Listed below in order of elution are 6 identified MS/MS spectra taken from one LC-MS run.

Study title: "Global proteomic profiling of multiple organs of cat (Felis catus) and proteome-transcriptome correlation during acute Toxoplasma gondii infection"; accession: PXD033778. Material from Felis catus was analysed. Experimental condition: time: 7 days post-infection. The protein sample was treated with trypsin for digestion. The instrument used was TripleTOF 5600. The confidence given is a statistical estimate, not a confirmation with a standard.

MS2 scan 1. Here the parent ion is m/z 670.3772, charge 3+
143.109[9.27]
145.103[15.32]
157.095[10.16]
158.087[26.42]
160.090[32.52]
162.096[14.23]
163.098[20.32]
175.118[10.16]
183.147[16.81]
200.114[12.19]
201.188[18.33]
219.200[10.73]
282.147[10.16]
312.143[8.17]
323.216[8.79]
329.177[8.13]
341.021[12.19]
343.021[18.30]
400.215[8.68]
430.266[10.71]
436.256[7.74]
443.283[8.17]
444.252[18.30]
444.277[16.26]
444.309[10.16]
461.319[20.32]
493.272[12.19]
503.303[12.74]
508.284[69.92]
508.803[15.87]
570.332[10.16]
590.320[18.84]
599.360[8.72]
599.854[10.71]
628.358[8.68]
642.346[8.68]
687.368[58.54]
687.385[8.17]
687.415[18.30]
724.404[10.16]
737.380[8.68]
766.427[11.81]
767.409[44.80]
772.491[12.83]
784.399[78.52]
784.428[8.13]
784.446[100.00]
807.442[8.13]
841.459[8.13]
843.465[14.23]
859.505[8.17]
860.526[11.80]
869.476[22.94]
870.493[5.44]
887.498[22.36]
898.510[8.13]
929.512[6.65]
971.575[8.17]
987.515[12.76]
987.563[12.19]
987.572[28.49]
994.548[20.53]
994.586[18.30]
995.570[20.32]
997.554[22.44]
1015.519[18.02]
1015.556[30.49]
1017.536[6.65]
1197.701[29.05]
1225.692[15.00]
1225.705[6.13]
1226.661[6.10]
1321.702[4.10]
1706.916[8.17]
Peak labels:
m/z 175.12: y1
m/z 503.30: y4
m/z 590.32: y5
m/z 687.39: y6
m/z 784.43: y7
m/z 994.59: y9
m/z 461.32: b1
m/z 887.50: b5
m/z 444.25: b5^2+
m/z 1015.56: b6
m/z 508.28: b6^2+
m/z 1225.69: b8
m/z 1706.92: b13
m/z 766.43: y7-H2O
m/z 767.41: y7-NH3
m/z 869.48: b5-H2O
m/z 997.55: b6-H2O
m/z 859.51: a5
m/z 987.56: a6
m/z 1197.70: a8
m/z 436.26: QPLP internal
What it could be:
#1 (itraq8)-RPNQSQPLPPSSLQR | 99%

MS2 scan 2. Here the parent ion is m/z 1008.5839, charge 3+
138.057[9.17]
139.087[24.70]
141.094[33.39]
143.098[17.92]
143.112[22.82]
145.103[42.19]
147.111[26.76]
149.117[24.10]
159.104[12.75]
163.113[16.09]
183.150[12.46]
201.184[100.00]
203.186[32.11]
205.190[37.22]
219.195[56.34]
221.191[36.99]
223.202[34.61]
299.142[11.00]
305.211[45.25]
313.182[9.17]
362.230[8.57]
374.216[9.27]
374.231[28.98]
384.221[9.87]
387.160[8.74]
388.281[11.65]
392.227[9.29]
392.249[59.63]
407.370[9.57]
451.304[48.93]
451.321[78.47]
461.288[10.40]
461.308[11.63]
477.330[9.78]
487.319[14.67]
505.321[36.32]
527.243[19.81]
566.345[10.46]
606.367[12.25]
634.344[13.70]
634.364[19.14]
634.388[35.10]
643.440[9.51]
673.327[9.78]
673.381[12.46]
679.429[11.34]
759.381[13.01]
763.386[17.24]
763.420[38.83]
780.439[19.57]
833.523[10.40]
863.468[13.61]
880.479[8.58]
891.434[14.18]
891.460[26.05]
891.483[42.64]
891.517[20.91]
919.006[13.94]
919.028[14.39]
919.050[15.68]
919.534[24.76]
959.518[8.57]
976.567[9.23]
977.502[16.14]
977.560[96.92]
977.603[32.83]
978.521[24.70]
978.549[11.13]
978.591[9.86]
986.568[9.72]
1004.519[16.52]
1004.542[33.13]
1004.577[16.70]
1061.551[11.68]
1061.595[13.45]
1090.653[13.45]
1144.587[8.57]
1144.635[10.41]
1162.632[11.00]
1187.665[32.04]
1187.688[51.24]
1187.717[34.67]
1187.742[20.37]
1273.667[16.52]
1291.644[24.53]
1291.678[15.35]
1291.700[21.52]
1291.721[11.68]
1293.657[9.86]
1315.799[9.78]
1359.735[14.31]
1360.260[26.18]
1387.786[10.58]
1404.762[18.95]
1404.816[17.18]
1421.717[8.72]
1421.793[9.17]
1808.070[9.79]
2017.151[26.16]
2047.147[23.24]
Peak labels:
m/z 451.32: y1
m/z 566.35: y2
m/z 679.43: y3
m/z 977.56: y6
m/z 1090.65: y7
m/z 1187.69: y8
m/z 392.25: b1
m/z 505.32: b2
m/z 634.36: b3
m/z 763.42: b4
m/z 891.48: b5
m/z 1004.54: b6
m/z 1061.60: b7
m/z 1162.63: b8
m/z 1291.68: b9
m/z 1404.76: b10
m/z 919.03: b11^2+
m/z 863.47: y5-NH3
m/z 487.32: b2-H2O
m/z 986.57: b6-H2O
m/z 1144.64: b8-H2O
m/z 1273.67: b9-H2O
m/z 477.33: a2
m/z 606.37: a3
m/z 976.57: a6
m/z 919.53: b11^2+ iso1
What it could be:
#1 (itraq8)-SIEEQLGTEIK(itraq8)PIPSNIDK(itraq8) | 99%

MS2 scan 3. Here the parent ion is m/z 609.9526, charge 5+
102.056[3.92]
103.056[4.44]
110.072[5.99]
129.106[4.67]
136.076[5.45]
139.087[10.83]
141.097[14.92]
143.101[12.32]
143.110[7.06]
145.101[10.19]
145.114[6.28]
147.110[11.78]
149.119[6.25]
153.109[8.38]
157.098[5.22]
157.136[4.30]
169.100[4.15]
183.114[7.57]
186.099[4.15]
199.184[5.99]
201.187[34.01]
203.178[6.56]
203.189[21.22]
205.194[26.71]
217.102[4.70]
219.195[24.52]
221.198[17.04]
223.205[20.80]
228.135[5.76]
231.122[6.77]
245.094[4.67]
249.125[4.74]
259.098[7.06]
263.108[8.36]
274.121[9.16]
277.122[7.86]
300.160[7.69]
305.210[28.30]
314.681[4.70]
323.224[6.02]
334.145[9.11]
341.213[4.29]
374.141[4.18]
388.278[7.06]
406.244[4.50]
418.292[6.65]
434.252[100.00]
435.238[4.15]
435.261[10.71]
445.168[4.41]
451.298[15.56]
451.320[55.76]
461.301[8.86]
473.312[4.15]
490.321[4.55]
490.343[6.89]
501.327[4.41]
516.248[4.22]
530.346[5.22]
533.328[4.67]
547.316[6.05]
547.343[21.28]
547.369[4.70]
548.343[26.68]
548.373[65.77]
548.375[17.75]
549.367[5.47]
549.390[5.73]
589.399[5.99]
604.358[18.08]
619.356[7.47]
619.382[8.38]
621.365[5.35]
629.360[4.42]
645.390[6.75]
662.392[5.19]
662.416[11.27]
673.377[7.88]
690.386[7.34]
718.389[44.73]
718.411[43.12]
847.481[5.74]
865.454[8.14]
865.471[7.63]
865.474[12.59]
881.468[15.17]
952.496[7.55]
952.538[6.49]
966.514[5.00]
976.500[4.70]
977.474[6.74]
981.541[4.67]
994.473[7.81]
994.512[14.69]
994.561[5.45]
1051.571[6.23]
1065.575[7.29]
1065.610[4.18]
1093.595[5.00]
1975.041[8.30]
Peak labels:
m/z 451.32: y1
m/z 548.37: y2
m/z 662.42: y3
m/z 501.33: y6^2+
m/z 434.25: b1
m/z 547.34: b2
m/z 604.36: b3
m/z 718.41: b4
m/z 865.47: b5
m/z 994.51: b6
m/z 1093.60: b7
m/z 645.39: y3-NH3
m/z 976.50: b6-H2O
m/z 977.47: b6-NH3
m/z 847.48: b10-H2O^2+
m/z 589.40: VGK(itraq8) internal
m/z 102.06: immonium E
What it could be:
#1 (itraq8)-EIGNFEVGK(itraq8)EFDALLINPK(itraq8) | 99%

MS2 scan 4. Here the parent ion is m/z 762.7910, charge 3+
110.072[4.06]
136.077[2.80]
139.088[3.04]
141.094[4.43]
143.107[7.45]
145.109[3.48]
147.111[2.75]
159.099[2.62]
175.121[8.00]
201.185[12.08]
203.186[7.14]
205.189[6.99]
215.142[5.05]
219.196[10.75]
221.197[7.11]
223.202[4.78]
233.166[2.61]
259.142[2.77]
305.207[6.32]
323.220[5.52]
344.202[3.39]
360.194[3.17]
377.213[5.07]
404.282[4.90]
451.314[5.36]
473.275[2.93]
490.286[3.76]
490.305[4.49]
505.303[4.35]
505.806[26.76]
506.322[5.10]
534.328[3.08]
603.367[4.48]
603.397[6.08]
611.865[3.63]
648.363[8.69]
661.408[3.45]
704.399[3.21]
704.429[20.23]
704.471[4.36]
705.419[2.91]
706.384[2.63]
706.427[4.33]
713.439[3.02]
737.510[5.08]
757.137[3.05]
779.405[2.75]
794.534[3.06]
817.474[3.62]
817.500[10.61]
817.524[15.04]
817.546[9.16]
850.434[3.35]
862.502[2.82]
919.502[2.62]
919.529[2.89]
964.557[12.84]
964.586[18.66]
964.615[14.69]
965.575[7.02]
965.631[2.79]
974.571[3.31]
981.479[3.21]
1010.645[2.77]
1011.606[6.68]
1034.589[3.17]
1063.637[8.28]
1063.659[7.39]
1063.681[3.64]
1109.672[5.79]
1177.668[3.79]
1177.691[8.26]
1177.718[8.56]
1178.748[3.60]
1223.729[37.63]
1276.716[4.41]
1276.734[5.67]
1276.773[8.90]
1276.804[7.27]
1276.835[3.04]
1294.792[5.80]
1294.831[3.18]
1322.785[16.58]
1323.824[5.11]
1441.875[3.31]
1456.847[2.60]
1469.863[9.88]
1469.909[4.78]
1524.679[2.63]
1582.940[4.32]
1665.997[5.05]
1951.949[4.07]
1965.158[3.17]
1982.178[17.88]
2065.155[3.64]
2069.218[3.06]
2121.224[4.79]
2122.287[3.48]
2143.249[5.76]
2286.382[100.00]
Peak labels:
m/z 175.12: y1
m/z 377.21: y3
m/z 490.31: y4
m/z 704.43: y6
m/z 817.52: y7
m/z 964.59: y8
m/z 1063.66: y9
m/z 1177.69: y10
m/z 1276.77: y11
m/z 737.51: b1
m/z 794.53: b2
m/z 505.81: b4^2+
m/z 1109.67: b5
m/z 1223.73: b6
m/z 1322.79: b7
m/z 1469.86: b8
m/z 1582.94: b9
m/z 259.14: y2-NH3
m/z 360.19: y3-NH3
m/z 473.28: y4-NH3
m/z 344.20: y6-NH3^2+
m/z 603.37: b6-H2O^2+
m/z 1666.00: b10-H2O
m/z 1294.79: a7
What it could be:
#1 (itraq8)-K(itraq8)GTDVNVFITILTTR | 99%

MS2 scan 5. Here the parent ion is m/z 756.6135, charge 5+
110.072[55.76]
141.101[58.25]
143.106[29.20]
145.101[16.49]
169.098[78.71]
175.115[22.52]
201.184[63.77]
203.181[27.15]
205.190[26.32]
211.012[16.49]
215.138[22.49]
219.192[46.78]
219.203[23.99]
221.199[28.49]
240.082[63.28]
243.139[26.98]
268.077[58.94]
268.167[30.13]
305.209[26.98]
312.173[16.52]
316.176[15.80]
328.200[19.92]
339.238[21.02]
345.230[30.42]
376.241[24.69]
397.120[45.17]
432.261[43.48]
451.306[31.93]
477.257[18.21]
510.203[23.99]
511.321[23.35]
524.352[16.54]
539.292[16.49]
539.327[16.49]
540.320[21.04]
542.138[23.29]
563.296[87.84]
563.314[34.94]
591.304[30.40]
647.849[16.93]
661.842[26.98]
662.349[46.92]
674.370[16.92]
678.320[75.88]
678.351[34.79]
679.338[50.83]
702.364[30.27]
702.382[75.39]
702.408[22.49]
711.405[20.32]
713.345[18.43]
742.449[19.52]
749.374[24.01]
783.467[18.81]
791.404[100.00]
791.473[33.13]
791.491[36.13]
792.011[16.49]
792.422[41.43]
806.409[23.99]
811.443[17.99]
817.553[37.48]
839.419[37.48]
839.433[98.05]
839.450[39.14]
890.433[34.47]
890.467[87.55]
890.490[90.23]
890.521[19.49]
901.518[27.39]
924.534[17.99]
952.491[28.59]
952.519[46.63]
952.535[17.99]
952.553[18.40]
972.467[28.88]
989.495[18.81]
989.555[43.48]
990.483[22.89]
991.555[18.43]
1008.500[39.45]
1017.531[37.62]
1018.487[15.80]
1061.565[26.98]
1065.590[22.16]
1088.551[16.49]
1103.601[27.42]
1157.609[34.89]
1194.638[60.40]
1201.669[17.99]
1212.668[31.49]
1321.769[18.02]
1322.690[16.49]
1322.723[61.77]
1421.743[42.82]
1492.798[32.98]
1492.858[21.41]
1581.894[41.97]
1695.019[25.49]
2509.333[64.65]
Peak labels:
m/z 175.12: y1
m/z 345.23: y3
m/z 432.26: y4
m/z 563.30: y5
m/z 678.32: y6
m/z 791.40: y7
m/z 890.47: y8
m/z 989.56: y9
m/z 702.38: b3
m/z 839.43: b4
m/z 952.52: b5
m/z 1065.59: b6
m/z 1194.64: b7
m/z 1322.69: b8
m/z 1492.80: b10
m/z 2509.33: b17
m/z 328.20: y3-NH3
m/z 511.32: a2
m/z 674.37: a3
m/z 811.44: a4
m/z 268.17: VAP internal
m/z 702.41: PK(itraq8)GD internal
m/z 110.07: immonium H
m/z 305.21: whole tag
What it could be:
#1 (itraq8)-AYYHLLEQVAPK(itraq8)GDEEGIPAVVIDMSGLR | 99%

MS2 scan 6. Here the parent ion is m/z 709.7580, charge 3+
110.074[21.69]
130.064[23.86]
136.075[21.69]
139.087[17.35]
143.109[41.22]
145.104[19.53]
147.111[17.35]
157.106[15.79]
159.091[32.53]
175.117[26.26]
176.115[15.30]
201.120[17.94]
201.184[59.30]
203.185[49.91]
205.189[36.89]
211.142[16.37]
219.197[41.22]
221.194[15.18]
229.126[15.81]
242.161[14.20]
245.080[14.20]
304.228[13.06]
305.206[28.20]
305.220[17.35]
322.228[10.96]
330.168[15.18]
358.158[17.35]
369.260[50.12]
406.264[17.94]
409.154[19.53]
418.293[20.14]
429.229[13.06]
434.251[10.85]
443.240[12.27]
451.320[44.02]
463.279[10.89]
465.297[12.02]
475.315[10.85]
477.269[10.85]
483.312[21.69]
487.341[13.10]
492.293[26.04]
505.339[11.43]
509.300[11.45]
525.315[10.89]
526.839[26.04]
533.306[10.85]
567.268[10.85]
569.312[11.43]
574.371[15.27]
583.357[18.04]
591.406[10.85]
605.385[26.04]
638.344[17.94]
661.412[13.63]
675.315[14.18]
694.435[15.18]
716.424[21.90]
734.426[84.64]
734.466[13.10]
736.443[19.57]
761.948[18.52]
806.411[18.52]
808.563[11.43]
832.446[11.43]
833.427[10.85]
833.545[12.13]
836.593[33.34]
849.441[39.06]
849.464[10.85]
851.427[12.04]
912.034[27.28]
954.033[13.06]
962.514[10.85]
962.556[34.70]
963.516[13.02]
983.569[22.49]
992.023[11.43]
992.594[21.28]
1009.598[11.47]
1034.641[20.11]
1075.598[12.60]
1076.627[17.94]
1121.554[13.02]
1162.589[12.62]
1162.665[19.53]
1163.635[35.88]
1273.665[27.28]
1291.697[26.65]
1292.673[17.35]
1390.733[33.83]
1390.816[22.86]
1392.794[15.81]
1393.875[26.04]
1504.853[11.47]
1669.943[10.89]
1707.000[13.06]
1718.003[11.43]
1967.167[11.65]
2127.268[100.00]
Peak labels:
m/z 175.12: y1
m/z 492.29: y4
m/z 605.39: y5
m/z 734.43: y6
m/z 849.44: y7
m/z 962.51: y8
m/z 1075.60: y9
m/z 1162.67: y10
m/z 1291.70: y11
m/z 1390.73: y12
m/z 369.26: b1^2+
m/z 836.59: b2
m/z 483.31: b3^2+
m/z 526.84: b4^2+
m/z 1393.88: b7
m/z 761.95: b8^2+
m/z 1707.00: b10
m/z 1273.67: y11-H2O
m/z 1034.64: b4-H2O
m/z 574.37: b5-H2O^2+
m/z 2127.27: precursor
m/z 330.17: ESL internal
m/z 963.52: y8 iso1
What it could be:
#1 (itraq8)-K(itraq8)VESLLDELAFVR | 99%